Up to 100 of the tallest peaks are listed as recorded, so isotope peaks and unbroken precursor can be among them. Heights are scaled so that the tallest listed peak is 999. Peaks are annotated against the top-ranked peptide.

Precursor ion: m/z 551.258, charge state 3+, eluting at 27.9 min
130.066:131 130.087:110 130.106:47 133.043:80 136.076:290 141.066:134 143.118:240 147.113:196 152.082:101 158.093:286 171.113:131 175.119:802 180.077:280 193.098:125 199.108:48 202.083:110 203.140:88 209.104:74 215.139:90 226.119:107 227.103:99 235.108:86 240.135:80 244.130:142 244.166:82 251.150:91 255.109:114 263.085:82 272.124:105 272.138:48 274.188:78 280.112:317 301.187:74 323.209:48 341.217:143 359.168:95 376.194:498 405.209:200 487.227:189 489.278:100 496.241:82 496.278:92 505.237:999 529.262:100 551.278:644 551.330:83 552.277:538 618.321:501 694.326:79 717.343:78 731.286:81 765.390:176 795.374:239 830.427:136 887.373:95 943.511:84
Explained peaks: 175.12 = y1 +R, 376.19 = y3 +SN, 505.24 = y4 +E, 618.32 = y5 +L, 765.39 = y6 +F, 272.12 = b2 +(+57.02)-VD, 529.26 = b4 +KE, 887.37 = b7 +NED, 158.09 = y1-NH3, 272.14 = y2-NH3, 359.17 = y3-NH3, 487.23 = y4-H2O, 244.13 = a2, 202.08 = int(SN)
Candidates, best first:
  (+57.02)-VDKENEDFLESNR - 75%
Neutral mass: 1650.752 Da

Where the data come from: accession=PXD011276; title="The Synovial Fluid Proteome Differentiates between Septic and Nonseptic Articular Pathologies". The sample under study is from Equus caballus. Synovial fluid treated with hyaluronidase, low-abundance proteins enriched with ProteoMiner beads, on-bead trypsin digestion with RapiGest; nano-LC C18 2 h gradient, Q Exactive HF positive DDA top12 HCD; Progenesis QI label-free quantification. Experimental condition: material: synovial fluid; health: osteochondrosis; extract: ProteoMiner low-abundance protein enrichment, on-bead tryptic digest. Peptides were generated by digestion with trypsin.